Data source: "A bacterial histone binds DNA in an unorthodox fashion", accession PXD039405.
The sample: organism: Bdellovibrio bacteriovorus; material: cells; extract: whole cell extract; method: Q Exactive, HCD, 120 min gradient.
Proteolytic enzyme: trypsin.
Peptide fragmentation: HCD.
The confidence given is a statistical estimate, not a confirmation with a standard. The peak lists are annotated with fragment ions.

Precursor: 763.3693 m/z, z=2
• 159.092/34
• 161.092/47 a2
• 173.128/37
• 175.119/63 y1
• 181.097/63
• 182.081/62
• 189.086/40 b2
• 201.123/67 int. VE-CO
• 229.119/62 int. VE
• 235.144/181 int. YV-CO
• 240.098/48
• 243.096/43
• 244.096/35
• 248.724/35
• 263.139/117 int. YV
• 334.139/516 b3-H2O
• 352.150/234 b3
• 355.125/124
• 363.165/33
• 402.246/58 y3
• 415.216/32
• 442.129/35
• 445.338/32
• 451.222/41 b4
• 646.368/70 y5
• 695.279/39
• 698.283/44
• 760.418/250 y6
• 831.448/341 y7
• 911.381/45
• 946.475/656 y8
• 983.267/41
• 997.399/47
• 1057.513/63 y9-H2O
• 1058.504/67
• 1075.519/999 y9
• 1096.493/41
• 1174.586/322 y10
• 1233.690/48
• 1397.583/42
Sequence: TSYVEDANMLQVR
Estimated confidence: firm, 99%
Lower-ranked matches: -
Mods: none
Monoisotopic mass: 1524.7242 Da
Matched intensity: 80%
Backbone bonds with an ion: 9 of 12
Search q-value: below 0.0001
Species: Bdellovibrio bacteriovorus
Stretches of unproven order: T1-S2, M9-L10, Q11-V12